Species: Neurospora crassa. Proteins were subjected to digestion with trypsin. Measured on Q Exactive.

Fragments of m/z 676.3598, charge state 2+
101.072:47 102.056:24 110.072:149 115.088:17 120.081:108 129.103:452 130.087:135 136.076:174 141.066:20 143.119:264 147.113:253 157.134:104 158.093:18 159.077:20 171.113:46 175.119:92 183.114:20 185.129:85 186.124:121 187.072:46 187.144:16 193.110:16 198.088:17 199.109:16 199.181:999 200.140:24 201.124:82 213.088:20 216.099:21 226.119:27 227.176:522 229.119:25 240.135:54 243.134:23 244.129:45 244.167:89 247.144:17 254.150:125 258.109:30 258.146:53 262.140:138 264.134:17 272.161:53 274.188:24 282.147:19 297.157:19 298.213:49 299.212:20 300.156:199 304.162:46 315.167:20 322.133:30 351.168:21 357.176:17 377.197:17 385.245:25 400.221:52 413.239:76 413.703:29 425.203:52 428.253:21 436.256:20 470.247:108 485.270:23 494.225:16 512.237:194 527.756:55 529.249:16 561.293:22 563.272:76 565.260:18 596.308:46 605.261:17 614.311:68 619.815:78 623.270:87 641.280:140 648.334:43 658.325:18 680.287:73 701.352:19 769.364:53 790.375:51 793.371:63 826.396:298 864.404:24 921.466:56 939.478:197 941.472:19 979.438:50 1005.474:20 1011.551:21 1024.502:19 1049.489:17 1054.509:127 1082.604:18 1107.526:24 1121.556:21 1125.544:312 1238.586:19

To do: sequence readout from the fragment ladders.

The precursor, m/z 676.3598 with charge state 2+, has neutral mass 1350.705 Da.

y series | from C-terminus | start H2O + H+ (19.018):
y1 147.113: +128.095 = K
y2 262.140: +115.027 = D
y3 425.203: +163.063 = Y
y4 512.237: +87.034 = S
y5 641.280: +129.043 = E
y6 769.364: +128.084 = K
y7 826.396: +57.032 = G
y8 939.478: +113.082 = L/I
y9 1054.509: +115.031 = D
y10 1125.544: +71.035 = A
Last y ion to whole peptide (MH+): 226.17 = maybe L/I + L/I

Beginning at a proton (1.007), read the b ions from the N-terminus:
b2 227.176: +226.169 = maybe L/I + L/I
b3 298.213: +71.037 = A
b4 413.239: +115.026 = D

Sequence with mass gaps: <226.169>ADLGKESYDK. L is written for L/I.

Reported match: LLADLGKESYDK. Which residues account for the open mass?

LL weighs 226.168, for the gap of 226.169.
Whole peptide: calculated 1350.703 Da, measured 1350.705.

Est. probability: 99%
Annotation: y1 at 147.113; y2 at 262.140; y3 at 425.203; y4 at 512.237; y5 at 641.280; y6 at 769.364; y7 at 826.396; y7^2 at 413.703; y8 at 939.478; y8^2 at 470.247; y9 at 1054.509; y9^2 at 527.756; y10 at 1125.544; y10^2 at 563.272; y11^2 at 619.815; b2 at 227.176; b3 at 298.213; b4 at 413.239; y1-H2O at 129.103; y1-NH3 at 130.087; y2-H2O at 244.129; y4-H2O at 494.225; y5-H2O at 623.270; y8-H2O at 921.466; y10-H2O at 1107.526; a2 at 199.181; a4 at 385.245; internal LG-CO at 143.119; internal LA-CO at 157.134; internal AD-CO at 159.077; internal LG at 171.113; internal LA at 185.129; internal GK at 186.124; internal AD at 187.072; internal DL-CO at 201.124; internal DL at 229.119; internal KE-H2O at 240.135; internal KE at 258.146; internal GKE-H2O at 297.157; internal LAD at 300.156; internal GKE at 315.167; internal ADLG at 357.176; internal LGKE at 428.253; imm(E) at 102.056; imm(Y) at 136.076